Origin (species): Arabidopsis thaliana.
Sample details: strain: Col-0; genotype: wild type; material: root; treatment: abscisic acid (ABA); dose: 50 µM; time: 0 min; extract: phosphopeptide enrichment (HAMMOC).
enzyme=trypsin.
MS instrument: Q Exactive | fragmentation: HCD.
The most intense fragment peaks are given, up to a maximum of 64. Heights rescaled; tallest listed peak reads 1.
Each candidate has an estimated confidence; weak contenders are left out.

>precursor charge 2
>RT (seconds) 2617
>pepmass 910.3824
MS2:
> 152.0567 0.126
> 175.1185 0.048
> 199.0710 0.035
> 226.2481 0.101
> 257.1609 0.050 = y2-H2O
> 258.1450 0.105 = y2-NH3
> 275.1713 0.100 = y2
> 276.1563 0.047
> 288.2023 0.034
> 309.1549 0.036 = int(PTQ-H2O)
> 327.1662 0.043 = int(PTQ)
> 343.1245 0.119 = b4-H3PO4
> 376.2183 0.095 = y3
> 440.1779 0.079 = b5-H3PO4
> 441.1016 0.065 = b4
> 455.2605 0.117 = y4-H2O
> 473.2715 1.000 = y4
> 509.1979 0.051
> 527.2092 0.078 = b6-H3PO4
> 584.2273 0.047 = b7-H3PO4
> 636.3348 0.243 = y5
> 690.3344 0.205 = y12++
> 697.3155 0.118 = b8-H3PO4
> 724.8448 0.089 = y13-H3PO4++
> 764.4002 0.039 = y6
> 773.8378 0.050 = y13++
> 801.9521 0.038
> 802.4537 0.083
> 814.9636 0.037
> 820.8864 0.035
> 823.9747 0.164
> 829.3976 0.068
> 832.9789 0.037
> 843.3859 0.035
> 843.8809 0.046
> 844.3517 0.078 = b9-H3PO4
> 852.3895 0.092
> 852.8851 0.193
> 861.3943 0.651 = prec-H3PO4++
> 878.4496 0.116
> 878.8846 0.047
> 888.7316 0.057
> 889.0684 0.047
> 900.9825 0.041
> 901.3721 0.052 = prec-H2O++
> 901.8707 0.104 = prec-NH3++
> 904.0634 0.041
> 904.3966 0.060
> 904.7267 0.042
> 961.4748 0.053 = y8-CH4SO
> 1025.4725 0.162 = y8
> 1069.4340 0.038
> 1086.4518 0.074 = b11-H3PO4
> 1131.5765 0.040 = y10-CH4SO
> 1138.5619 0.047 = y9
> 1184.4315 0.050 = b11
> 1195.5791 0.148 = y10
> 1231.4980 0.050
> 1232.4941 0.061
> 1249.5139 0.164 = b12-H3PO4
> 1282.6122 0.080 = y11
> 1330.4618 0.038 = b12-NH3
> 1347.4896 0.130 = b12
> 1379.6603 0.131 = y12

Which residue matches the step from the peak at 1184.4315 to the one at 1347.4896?
Gap: 163.0581 | Match: tyrosine (Y) | Residue mass: 163.0633

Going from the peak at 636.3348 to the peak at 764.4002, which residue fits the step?
The gap is 128.0654, which matches glutamine (Q), residue mass 128.0586.

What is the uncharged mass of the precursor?
1818.750 Da, which is the difference m/z − 1.00728 multiplied by 2.

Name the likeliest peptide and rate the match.
SGES[Phospho]PSGLM[Oxidation]NQYPTQK
Estimated probability: 0.99

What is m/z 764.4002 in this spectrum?
The m/z 764.4002 peak is y6, meaning the last 6 residues (QYPTQK), charge 1+.